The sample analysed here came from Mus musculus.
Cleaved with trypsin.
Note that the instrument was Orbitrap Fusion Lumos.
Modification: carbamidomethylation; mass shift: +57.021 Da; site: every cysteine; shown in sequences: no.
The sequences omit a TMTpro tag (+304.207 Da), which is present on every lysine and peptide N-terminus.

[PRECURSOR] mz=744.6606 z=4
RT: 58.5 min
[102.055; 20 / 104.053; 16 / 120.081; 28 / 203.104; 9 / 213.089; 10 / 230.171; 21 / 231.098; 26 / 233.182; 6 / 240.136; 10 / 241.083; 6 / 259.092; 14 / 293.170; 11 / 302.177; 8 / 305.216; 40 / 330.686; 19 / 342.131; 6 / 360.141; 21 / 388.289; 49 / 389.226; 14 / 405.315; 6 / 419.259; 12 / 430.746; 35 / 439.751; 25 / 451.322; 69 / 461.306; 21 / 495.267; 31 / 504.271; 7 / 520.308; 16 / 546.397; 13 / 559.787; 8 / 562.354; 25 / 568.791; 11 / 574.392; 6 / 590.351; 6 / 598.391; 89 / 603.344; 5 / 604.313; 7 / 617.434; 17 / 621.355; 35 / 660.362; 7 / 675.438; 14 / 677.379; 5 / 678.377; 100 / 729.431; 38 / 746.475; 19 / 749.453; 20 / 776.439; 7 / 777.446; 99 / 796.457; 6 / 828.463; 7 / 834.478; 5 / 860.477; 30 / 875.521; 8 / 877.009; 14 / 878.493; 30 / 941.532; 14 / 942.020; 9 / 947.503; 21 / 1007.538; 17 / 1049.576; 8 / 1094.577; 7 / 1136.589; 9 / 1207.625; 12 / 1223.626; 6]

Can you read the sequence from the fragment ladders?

Converting the precursor at m/z 744.6606 (4+) to neutral mass gives 2974.613 Da.

y ladder, read from the C-terminal end, beginning with water plus a proton (19.018):
y1 451.322: +432.304 = K(+304.21)
y2 598.391: +147.069 = F
y3 729.431: +131.040 = M
y4 860.477: +131.046 = M
y5 947.503: +87.026 = S
y6 1094.577: +147.074 = F
y7 1223.626: +129.049 = E
Mass difference, last y ion to MH+: 1751.99 = an unresolved gap

With a proton (1.007) as the starting point, the b ladder from the N-terminus reads:
b1 419.259: +418.252 = N with the terminal +304.21
b2 520.308: +101.049 = T
b3 621.355: +101.047 = T
b4 678.377: +57.022 = G
b5 777.446: +99.069 = V
b6 878.493: +101.047 = T
b7 1007.538: +129.045 = E
b8 1136.589: +129.051 = E
b9 1207.625: +71.036 = A

The complement of y 1223.626 lies 545.38 from b 1207.625: tentatively K(+304.21) + L/I, order unknown

That gives NTTGVTEEA{545.38}EFSMMFK; these steps do not settle the rest.

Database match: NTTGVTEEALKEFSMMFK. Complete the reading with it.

545.38: LK[+304.2071], 545.386 by calculation
Peptide mass: 2974.597 Da (calculated).

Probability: 99%
Peak annotations: 102.055 is imm(E), 104.053 is imm(M), 120.081 is imm(F), 203.104 is internal TT, 213.089 is internal TE-H2O, 231.098 is internal TE, 241.083 is internal EE-H2O, 259.092 is internal EE, 305.216 is tag ion, 342.131 is internal TEE-H2O, 360.141 is internal TEE, 419.259 is b_1, 430.746 is y_4^2+, 451.322 is y_1, 520.308 is b_2, 546.397 is internal LK, 562.354 is internal KE, 598.391 is y_2, 603.344 is b_3-H2O, 617.434 is internal ALK, 621.355 is b_3, 660.362 is b_4-H2O, 675.438 is internal LKE, 678.377 is b_4, 729.431 is y_3, 746.475 is internal EALK, 749.453 is a_5, 777.446 is b_5, 796.457 is internal KEFS, 828.463 is y_8^2+, 860.477 is y_4, 877.009 is b_11^2+, 878.493 is b_6, 941.532 is b_12^2+, 947.503 is y_5, 1007.538 is b_7, 1049.576 is y_12^2+, 1094.577 is y_6, 1136.589 is b_8, 1207.625 is b_9, 1223.626 is y_7